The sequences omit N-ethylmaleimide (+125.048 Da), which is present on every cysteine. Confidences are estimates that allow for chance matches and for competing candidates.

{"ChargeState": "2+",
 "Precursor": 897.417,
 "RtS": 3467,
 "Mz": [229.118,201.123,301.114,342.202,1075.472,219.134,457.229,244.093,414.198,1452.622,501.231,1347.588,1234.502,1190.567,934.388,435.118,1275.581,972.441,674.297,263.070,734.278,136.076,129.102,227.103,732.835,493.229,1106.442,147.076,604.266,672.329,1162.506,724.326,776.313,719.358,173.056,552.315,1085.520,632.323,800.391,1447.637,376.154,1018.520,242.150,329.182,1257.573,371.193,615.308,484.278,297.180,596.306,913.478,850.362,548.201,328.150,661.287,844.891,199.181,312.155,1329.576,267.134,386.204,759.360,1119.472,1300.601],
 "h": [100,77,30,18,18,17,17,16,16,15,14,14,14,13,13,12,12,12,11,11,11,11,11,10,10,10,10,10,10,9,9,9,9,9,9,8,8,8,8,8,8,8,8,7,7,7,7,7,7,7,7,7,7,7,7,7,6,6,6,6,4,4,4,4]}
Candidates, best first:
  DLIDM[Oxidation]GDGK[GG]SLGDQLS: secure, 99%
Mods: oxidation on M5 and a diglycine remnant of ubiquitin on K9
Elemental formula: C72H120N20O31S
Calculated mass: 1792.8149 Da
Share of listed intensity explained: 64%
Precursor neutral mass: 1792.819 Da
Termini: one end was not made by the enzyme
Fragment matches: 173.06 = int GD; 201.12 = a2; 219.13 = y2; 229.12 = b2; 242.15 = int QL; 244.09 = int DQ; 263.07 = int DM[Oxidation]; 301.11 = int GDQ; 329.18 = y3-H2O; 342.20 = b3; 376.15 = int IDM[Oxidation]; 414.20 = int LGDQ; 435.12 = int DM[Oxidation]GD; 457.23 = b4; 501.23 = y5-H2O; 604.27 = b5; 632.32 = y6; 661.29 = b6; 719.36 = y7; 724.33 = b13++; 776.31 = b7; 844.89 = b15++; 1018.52 = y9; 1075.47 = b9; 1162.51 = b10; 1190.57 = y11; 1257.57 = b11-H2O; 1275.58 = b11; 1447.64 = b13; 1452.62 = y13

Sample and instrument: In terms of species, the sample is from Caenorhabditis elegans. Sample details: material: whole worms; genotype: wild type; time: day 5 of adulthood; extract: diGly (K-ε-GG) peptide enrichment; treatment: rpn-6 RNAi. Cleaved with trypsin. Data were collected with HCD fragmentation on Q Exactive HF.